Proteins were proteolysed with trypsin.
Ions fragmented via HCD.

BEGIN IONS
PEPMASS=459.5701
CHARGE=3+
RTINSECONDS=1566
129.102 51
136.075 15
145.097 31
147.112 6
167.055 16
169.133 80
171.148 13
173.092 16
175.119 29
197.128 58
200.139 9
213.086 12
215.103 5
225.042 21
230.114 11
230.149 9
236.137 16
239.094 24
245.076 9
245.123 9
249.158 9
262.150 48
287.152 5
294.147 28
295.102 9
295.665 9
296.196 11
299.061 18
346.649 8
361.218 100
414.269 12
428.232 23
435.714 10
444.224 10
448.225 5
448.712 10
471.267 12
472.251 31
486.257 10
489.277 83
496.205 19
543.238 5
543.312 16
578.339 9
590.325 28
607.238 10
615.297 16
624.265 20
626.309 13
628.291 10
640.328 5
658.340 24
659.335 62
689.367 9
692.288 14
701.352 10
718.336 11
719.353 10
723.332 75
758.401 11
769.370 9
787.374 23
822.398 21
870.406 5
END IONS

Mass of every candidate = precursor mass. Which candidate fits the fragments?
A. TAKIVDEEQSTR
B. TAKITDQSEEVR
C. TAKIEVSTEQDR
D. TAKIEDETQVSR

The peptide is TAKIEDETQVSR (D).

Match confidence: 99%
Peaks accounted for:
361.218 y3
489.277 y4
262.150 y2
145.097 a2
472.251 y4-NH3
175.119 y1
590.325 y5
658.340 b6
787.374 b7
543.312 b5
173.092 b2
236.137 y4-H2O 2+
414.269 b4
471.267 y4-H2O
230.114 internal-TQ
701.352 y6-H2O
486.257 internal-KIED
435.714 b8-H2O 2+
245.076 internal-ED
200.139 internal-AK
245.123 y2-NH3
295.665 y5 2+
769.370 b7-H2O
287.152 y5-NH3 2+
640.328 b6-H2O